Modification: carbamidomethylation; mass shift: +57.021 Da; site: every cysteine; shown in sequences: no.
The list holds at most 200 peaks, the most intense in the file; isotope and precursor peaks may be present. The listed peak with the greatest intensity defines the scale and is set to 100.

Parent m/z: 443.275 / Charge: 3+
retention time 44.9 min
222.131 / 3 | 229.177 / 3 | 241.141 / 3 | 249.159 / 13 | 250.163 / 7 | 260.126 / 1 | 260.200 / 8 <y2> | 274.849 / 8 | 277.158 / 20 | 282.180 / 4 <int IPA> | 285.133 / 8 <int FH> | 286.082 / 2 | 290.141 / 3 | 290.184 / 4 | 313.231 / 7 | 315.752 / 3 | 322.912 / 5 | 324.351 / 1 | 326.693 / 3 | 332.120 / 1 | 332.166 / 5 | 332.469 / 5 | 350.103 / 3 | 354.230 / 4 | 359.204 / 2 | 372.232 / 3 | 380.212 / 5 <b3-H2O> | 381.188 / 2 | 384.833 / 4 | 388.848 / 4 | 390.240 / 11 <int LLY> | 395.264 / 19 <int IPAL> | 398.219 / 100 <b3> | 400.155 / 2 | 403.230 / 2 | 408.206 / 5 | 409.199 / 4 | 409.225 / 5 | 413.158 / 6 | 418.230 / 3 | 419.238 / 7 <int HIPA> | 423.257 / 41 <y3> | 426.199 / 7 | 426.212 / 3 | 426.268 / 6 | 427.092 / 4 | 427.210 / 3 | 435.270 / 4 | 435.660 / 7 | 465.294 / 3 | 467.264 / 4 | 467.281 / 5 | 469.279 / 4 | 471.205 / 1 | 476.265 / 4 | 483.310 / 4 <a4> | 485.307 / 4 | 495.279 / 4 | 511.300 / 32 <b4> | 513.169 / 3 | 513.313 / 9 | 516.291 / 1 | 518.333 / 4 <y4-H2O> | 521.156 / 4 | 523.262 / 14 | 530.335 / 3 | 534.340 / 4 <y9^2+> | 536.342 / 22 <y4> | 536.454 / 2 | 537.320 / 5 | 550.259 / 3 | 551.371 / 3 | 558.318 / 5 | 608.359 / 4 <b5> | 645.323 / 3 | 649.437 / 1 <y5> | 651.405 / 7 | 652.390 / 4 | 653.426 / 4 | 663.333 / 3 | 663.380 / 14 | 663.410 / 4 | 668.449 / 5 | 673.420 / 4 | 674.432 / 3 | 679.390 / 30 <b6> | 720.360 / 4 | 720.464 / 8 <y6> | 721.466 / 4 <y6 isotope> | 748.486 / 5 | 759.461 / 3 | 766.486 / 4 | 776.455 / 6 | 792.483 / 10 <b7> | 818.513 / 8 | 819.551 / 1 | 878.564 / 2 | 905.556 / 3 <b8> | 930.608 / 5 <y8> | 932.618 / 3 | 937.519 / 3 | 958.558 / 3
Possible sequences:
1. LFHIPALLYLK [0.99]
Formula: C68H106N14O13
Monoisotopic mass: 1326.8064 Da
Explained intensity: 48%
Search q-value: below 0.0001
Stretches of unproven order: L1-F2, L10-K11

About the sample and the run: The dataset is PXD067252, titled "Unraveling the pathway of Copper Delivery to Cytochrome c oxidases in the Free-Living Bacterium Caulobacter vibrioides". Species sampled: Caulobacter vibrioides NA1000. Proteins were digested with trypsin. Acquisition instrument: timsTOF Pro.